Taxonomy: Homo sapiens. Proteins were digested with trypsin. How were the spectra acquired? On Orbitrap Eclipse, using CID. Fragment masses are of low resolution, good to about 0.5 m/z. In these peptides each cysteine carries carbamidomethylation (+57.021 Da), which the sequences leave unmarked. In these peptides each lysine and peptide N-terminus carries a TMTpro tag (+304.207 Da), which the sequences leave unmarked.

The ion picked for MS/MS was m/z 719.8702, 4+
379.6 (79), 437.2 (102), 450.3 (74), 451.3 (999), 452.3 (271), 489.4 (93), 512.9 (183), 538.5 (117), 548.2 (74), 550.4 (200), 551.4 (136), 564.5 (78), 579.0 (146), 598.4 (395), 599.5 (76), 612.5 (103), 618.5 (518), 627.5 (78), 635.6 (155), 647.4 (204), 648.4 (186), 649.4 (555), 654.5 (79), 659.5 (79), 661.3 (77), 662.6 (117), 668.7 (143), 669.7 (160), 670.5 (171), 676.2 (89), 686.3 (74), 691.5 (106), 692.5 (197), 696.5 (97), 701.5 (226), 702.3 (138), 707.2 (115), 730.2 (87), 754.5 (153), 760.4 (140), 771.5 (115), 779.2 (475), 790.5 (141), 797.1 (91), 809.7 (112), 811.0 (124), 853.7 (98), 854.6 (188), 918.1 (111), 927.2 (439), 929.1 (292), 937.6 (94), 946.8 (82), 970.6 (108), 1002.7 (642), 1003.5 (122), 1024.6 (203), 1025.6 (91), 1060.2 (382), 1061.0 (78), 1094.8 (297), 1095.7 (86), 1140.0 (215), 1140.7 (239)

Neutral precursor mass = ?
Taking the proton mass 1.00728 off the m/z and then multiplying by 4 gives 2875.452 Da.

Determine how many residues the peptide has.
Number of residues: 18.

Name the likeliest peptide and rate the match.
LAWDFSPEQLDHLFDCFK
Match confidence: 0.99

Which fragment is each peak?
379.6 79 y3++
437.2 102 ?
450.3 74 ?
451.3 999 y1+
452.3 271 y1+ isotope
489.4 93 b2+
512.9 183 ?
538.5 117 ?
548.2 74 ?
550.4 200 ?
551.4 136 ?
564.5 78 ?
579.0 146 ?
598.4 395 y2+
599.5 76 y2+ isotope
612.5 103 ?
618.5 518 y12+++
627.5 78 ?
635.6 155 ?
647.4 204 a3+ or y13+++
648.4 186 ?
649.4 555 ?
654.5 79 ?
659.5 79 ?
661.3 77 ?
662.6 117 ?
668.7 143 ?
669.7 160 ?
670.5 171 ?
676.2 89 ?
686.3 74 ?
691.5 106 ?
692.5 197 ?
696.5 97 y14+++
701.5 226 ?
702.3 138 ?
707.2 115 ?
730.2 87 ?
754.5 153 ?
760.4 140 ?
771.5 115 ?
779.2 475 ?
790.5 141 b4+
797.1 91 ?
809.7 112 ?
811.0 124 ?
853.7 98 ?
854.6 188 ?
918.1 111 ?
927.2 439 y12++
929.1 292 b13++
937.6 94 b5+
946.8 82 ?
970.6 108 y13++
1002.7 642 b14++
1003.5 122 ?
1024.6 203 b6+
1025.6 91 b6+ isotope
1060.2 382 b15++
1061.0 78 ?
1094.8 297 ?
1095.7 86 ?
1140.0 215 b16++
1140.7 239 ?

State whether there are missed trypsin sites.
No missed sites.

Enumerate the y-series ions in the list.
y1, y2, y3, y12, y13 and y14.

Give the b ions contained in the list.
b2, b4, b5, b6, b13, b14, b15 and b16.